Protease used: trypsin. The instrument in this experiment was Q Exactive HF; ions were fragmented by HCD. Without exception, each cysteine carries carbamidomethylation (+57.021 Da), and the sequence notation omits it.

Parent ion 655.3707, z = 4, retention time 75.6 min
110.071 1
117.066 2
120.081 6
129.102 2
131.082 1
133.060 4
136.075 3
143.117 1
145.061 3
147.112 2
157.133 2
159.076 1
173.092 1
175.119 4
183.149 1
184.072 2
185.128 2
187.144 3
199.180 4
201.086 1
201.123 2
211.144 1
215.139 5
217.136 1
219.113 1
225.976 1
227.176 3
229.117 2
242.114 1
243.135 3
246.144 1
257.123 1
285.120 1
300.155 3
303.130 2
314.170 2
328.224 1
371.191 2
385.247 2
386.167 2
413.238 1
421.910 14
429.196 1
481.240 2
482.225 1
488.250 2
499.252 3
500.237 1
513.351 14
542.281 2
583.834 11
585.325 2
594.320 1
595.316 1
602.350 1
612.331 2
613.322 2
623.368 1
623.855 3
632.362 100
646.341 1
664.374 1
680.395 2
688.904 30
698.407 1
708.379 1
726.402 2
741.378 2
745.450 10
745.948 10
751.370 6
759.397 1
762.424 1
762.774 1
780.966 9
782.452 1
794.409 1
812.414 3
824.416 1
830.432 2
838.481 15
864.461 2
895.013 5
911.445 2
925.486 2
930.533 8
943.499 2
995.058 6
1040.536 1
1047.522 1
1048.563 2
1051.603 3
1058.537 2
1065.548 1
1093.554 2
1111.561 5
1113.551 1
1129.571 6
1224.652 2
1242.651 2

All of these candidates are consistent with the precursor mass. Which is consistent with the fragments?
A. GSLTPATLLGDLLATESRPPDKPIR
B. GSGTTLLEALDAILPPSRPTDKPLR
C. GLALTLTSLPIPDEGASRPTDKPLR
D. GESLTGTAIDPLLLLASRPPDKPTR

B

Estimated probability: 0.99
Peak identities: 175.12 y1 +R, 513.35 y4 +KPL, 583.83 y10^2+, 632.36 y11^2+ +P, 421.91 y11^3+, 688.90 y12^2+ +L, 745.45 y13^2+ +I, 780.97 y14^2+ +A, 838.48 y15^2+ +D, 895.01 y16^2+ +L, 930.53 y17^2+ +A, 995.06 y18^2+ +E, 1051.60 y19^2+ +L, 145.06 b2 +GS, 303.13 b4 +GT, 830.43 b9, 943.50 b10 +L, 1058.54 b11 +D, 1129.57 b12 +A, 1242.65 b13 +I, 623.86 y11-NH3^2+, 680.40 y12-NH3^2+, 184.07 b3-H2O, 285.12 b4-H2O, 386.17 b5-H2O, 499.25 b6-H2O, 612.33 b7-H2O, 741.38 b8-H2O, 812.41 b9-H2O, 1040.54 b11-H2O, 1111.56 b12-H2O, 1224.65 b13-H2O, 117.07 a2, 131.08 int. GT-CO, 157.13 int. AL-CO, 159.08 int. GT, 173.09 int. EA-CO, 183.15 int. LP-CO, 185.13 int. AL, 187.14 int. TL-CO, 199.18 int. LL-CO, 201.09 int. EA, 201.12 int. LD-CO, 211.14 int. LP, 215.14 int. TL, 227.18 int. LL, 229.12 int. LD, 243.14 int. LE, 300.16 int. ALD, 314.17 int. LEA, 328.22 int. TLL, 371.19 int. ALDA, 413.24 int. LDAI, 429.20 int. EALD, 745.95 y13^2+ isotope